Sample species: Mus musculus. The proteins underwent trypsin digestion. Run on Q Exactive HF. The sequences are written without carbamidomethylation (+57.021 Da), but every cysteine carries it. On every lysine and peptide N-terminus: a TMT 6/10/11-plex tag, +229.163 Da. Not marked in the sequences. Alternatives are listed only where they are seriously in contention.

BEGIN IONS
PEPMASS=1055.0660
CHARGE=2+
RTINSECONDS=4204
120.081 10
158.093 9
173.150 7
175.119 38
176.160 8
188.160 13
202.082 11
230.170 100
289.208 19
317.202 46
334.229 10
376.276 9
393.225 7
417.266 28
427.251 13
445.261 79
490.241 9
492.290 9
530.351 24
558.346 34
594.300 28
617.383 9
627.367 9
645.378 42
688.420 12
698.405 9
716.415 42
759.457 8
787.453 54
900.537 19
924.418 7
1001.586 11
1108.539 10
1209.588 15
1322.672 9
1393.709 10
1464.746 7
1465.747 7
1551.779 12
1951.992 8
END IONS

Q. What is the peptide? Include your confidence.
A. {"SQLSAAITALNSESNFAR": "99%"}

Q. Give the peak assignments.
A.
- immonium F, 120.08
- y1-NH3, 158.09
- y1, 175.12
- internal-NS, 202.08
- intact tag, 230.17
- a1, 289.21
- b1, 317.20
- y3, 393.23
- a2, 417.27
- b2-H2O, 427.25
- b2, 445.26
- y4-NH3, 490.24
- a3, 530.35
- b3, 558.35
- y5, 594.30
- a4, 617.38
- b4-H2O, 627.37
- b4, 645.38
- a5, 688.42
- b5-H2O, 698.41
- b5, 716.42
- a6, 759.46
- b6, 787.45
- b7, 900.54
- y8, 924.42
- b8, 1001.59
- y10, 1108.54
- y11, 1209.59
- y12, 1322.67
- y13, 1393.71
- y14, 1464.75
- y14+i, 1465.75
- y15, 1551.78

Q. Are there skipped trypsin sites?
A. No site was missed.

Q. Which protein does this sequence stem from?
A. Citrate synthase, mitochondrial (Cs, Q9CZU6), residues 166 to 183.

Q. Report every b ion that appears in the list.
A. b1, b2, b3, b4, b5, b6, b7 and b8.